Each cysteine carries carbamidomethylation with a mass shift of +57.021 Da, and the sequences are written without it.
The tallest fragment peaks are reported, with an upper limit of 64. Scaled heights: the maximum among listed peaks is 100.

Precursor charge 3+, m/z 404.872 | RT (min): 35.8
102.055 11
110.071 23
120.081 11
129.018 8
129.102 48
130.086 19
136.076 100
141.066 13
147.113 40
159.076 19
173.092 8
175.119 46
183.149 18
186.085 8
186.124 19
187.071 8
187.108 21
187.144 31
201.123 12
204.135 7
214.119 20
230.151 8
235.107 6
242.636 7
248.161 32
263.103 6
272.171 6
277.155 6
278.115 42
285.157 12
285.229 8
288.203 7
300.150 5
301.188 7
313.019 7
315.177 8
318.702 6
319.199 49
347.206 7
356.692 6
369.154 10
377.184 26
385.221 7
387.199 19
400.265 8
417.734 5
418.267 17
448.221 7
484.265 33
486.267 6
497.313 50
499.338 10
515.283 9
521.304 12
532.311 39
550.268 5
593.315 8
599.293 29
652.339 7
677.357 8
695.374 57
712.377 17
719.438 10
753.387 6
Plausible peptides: {"LGEYDIHHTK": "99%"}
PTMs: none
Theoretical neutral mass: 1211.5935 Da
Backbone bonds with an ion: 4 of 9
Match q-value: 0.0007
Measured neutral mass: 1211.594 Da
What each peak is: {"102.055": "E immonium", "110.071": "H immonium", "129.102": "y1-H2O", "130.086": "y1-NH3", "136.076": "Y immonium", "147.113": "y1", "230.151": "y2-H2O", "248.161": "y2", "385.221": "y3", "448.221": "y7-H2O 2+", "550.268": "y9 2+"}

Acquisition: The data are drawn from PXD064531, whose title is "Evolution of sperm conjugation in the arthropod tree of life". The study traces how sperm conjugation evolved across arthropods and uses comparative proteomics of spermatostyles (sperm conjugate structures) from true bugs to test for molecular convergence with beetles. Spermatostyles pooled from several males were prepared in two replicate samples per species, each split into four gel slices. Sample conditions: organism: Cuerna striata; material: spermatostyles (pooled from several males); extract: SDS-PAGE gel slice, in-gel tryptic digest; fraction: gel slice 2. Proteins were digested with trypsin. The data come from Orbitrap Fusion Lumos.